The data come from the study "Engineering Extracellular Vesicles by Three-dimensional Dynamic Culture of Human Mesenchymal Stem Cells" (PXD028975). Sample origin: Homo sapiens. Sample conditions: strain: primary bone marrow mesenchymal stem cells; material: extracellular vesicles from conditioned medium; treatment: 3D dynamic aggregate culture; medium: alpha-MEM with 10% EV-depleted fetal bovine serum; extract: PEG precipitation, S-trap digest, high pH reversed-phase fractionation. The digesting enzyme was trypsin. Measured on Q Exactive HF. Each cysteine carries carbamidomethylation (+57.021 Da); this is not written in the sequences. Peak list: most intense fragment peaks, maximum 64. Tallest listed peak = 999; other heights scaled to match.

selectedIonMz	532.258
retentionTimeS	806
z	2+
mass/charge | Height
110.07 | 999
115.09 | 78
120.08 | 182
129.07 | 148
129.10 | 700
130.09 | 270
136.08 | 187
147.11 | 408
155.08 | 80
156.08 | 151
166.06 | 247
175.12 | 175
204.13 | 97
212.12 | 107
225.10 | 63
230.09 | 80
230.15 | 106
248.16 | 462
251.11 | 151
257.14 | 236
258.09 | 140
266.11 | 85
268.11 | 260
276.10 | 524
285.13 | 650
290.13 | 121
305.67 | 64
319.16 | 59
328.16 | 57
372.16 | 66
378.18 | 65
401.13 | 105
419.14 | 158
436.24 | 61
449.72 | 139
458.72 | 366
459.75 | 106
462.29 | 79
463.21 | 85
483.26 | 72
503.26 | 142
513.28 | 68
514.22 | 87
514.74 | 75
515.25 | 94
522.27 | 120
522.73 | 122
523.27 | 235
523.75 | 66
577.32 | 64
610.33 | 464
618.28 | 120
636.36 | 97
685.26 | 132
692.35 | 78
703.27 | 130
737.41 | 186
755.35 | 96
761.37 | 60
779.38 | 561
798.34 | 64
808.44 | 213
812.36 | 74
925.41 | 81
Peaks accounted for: 147.11: y1; 248.16: y2; 462.29: y4; 577.32: y5; 692.35: y6; 779.38: y7; 458.72: y8++; 285.13: b2; 372.16: b3; 703.27: b6; 129.10: y1-H2O; 130.09: y1-NH3; 230.15: y2-H2O; 761.37: y7-H2O; 449.72: y8-H2O++; 685.26: b6-H2O; 798.34: b7-H2O; 257.14: a2; 523.75: precursor-NH3++; 225.10: internal HS; 419.14: internal SDDT; 110.07: imm(H); 120.08: imm(F)
Ranking:
1. FHSDDTITK: 0.99
Molecular formula: C46H70N12O17
Matched intensity: 52%
Backbone bonds with an ion: 8 of 8
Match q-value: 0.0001
From protein: Bone morphogenetic protein 1 (BMP1, P13497)
Position in protein: 958-966
Organism: Homo sapiens
Observed mass: 1062.501 Da